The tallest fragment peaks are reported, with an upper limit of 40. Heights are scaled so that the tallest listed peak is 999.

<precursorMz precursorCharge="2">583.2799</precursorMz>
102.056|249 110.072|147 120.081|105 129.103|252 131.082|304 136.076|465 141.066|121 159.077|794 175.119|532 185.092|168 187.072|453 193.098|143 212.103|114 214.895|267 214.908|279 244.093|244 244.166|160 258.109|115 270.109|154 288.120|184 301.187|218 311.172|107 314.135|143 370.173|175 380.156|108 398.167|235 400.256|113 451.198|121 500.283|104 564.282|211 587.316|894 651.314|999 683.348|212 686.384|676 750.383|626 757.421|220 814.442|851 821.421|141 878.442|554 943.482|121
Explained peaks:
- imm E, 102.056
- a2, 131.082
- b2-H2O, 141.066
- b2, 159.077
- y1, 175.119
- GE internal, 187.072
- GEG internal, 244.093
- EGA internal, 258.109
- b3-H2O, 270.109
- b3, 288.120
- b5-H2O, 398.167
- y3, 451.198
- y4-CH4SO, 500.283
- y4, 564.282
- y5-CH4SO, 587.316
- y5, 651.314
- y6-CH4SO, 686.384
- y6, 750.383
- y7-CH4SO, 757.421
- y8-CH4SO, 814.442
- y7, 821.421
- y8, 878.442
- y9-CH4SO, 943.482
Peptide matches:
1. TGEGAVSLM(+15.99)ER	99%
Modified residues: oxidation on M9
Elemental formula: C46H80N14O19S
Theoretical neutral mass: 1164.5445 Da
Share of listed intensity explained: 74%
Bonds covered: 8 of 10
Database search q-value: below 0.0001
Organism: Homo sapiens
Measured neutral mass: 1164.545 Da

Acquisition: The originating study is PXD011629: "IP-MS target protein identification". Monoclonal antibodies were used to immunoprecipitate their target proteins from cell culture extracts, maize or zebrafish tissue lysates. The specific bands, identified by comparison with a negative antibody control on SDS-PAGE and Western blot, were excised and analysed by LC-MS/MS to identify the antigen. Recorded for this sample: material: SDS-PAGE gel band of immunoprecipitate; treatment: immunoprecipitation with monoclonal antibody; extract: antibody pull-down, in-gel digest. Proteins were cut into peptides with trypsin. The data were collected using HCD fragmentation.